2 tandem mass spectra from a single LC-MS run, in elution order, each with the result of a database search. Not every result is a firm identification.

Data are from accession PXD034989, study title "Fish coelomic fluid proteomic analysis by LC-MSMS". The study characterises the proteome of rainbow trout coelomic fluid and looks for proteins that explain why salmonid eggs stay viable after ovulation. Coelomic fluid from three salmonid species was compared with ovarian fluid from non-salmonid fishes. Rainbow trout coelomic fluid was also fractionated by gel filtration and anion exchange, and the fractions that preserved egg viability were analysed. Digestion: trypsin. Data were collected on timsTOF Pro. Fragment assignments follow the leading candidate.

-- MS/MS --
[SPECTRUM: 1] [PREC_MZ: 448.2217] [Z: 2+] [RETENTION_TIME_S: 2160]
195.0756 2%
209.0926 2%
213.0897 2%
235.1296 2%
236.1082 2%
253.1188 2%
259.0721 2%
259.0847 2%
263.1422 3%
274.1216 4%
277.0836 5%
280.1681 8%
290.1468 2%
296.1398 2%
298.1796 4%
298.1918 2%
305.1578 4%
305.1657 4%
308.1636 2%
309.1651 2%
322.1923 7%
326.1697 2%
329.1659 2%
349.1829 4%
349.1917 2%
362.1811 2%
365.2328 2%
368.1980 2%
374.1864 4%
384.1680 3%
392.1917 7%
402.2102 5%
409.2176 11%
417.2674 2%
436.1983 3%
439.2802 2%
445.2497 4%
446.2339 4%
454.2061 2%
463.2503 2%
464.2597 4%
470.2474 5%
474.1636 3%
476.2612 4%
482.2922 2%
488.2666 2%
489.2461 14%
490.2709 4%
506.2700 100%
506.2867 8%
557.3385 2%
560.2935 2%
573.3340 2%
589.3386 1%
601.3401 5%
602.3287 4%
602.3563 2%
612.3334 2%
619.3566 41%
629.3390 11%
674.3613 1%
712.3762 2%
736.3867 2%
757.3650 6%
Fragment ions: y3 +SFR 409.2176; y4 +P 506.2700; y5 +L 619.3566; b2 +EM(+15.99) 277.0836; y2-NH3 305.1578; y3-NH3 392.1917; y4-NH3 489.2461; y5-H2O 601.3401; y5-NH3 602.3287; b2-H2O 259.0721; b3-CH4SO 326.1697
Peptide call: EM(+15.99)LPSFR
Confidence: 0.80
Neutral mass: 894.429 Da

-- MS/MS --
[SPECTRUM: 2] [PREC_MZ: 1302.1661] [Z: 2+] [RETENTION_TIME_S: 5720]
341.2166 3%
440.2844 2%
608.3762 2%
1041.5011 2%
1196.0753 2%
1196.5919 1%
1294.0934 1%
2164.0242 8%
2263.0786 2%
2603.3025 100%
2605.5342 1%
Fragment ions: y3 +PPK 341.2166; y4 +V 440.2844; b22 2164.0242; b23 +V 2263.0786; precursor 2603.3025
Peptide call: AEVSVLDPNAVSPGNSIMASSHVPPK
Confidence: 0.60
Lower-ranked matches: LVQVPANTDSFLYLGAEYM(+15.99)SIVR isolated at M+1 (0.15)
More than one peptide fits the precursor and some of the fragments.
Neutral mass: 2602.318 Da